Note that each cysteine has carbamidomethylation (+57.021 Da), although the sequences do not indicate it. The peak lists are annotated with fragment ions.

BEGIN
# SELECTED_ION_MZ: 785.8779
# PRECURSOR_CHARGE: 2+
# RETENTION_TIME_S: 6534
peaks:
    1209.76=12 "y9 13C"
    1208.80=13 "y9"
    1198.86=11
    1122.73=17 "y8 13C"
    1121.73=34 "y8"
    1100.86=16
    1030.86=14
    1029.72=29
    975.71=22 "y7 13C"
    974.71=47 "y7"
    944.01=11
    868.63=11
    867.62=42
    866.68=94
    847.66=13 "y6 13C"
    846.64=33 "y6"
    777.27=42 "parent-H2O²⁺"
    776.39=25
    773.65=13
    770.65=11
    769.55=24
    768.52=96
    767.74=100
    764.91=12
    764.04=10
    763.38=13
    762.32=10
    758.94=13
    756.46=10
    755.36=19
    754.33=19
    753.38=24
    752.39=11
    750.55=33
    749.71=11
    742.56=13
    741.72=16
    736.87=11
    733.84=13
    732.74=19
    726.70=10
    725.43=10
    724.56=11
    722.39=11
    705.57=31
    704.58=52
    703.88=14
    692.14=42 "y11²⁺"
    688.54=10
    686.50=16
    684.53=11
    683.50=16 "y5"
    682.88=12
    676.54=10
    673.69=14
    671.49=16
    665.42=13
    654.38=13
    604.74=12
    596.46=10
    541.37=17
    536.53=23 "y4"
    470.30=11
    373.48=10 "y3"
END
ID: TSSSSFQYM[Oxidation]YLLK
Conf.: near certain
Modified residues: oxidation on M9 | Elemental formula: C71H107N15O23S | Precursor mass error: +1.8 ppm | Matched intensity: 24% | Protein: Fibrinogen beta chain (FGB, P02675) | Position in protein: 140-152 | Precursor neutral mass: 1569.741 Da | Order taken from the database: T1-S2, L11-K13

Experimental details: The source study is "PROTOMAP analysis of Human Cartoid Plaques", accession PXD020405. Species: Homo sapiens. Conditions of this sample: material: carotid atherosclerotic plaque tissue; clinical group: carotid atherosclerosis; method: SDS-PAGE in-gel tryptic digest, label-free LC-MS/MS; fraction: gel band 10. The peptides come from proteins digested with trypsin. These are CID spectra. Expect fragment mass errors of up to 0.5 m/z.